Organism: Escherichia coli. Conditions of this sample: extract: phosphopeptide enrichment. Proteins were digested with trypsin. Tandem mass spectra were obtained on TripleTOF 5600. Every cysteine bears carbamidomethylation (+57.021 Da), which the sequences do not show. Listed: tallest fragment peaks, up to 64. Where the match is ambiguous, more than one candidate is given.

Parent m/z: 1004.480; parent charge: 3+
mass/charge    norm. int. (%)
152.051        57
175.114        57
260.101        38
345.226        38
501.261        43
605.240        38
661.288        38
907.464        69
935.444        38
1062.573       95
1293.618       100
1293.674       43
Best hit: APAM(+15.99)M(+15.99)AGHSLGEYSALVCAGVIDFADAVR 0.60
Ion assignments:
| m/z | ion |
|---|---|
| 1293.618 | y12 |
| 1062.573 | y10 |
| 345.226 | y3 |
| 605.240 | b6 |
| 935.444 | b10-CH4SO |